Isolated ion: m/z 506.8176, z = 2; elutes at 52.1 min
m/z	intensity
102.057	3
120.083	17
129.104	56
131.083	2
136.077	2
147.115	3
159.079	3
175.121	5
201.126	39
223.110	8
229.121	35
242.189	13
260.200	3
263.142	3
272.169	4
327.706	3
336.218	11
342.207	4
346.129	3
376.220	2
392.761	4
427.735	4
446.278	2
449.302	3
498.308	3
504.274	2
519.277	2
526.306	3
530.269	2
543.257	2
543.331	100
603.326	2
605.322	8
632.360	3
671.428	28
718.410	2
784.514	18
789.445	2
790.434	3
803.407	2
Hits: {"DIIKPALSR": "very high, 99%"}
Mods: none
Calculated mass: 1011.6077 Da
Mass error: +12.8 ppm
Share of listed intensity explained: 67%
Backbone bonds with an ion: 6 of 8
Observed mass: 1011.621 Da
Termini: one end was not made by the enzyme
Ion assignments: y1 175.12; a2 201.13; b2 229.12; internal IK 242.19; y5^2 272.17; y6-NH3^2 327.71; y6^2 336.22; b3 342.21; y7^2 392.76; y4 446.28; y8^2 449.30; precursor-NH3^2 498.31; y5-NH3 526.31; y5 543.33; y6 671.43; y7 784.51

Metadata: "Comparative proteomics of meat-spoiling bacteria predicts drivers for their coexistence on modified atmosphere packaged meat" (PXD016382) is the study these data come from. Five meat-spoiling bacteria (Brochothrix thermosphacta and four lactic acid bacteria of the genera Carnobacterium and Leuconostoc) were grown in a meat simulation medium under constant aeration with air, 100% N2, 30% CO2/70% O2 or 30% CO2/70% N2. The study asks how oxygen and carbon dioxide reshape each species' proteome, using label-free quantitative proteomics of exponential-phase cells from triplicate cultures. The sample: material: bacterial cells; medium: meat simulation medium; time: exponential growth phase. Protease for the digest: trypsin. Fragmentation: HCD; instrument: Q Exactive HF-X.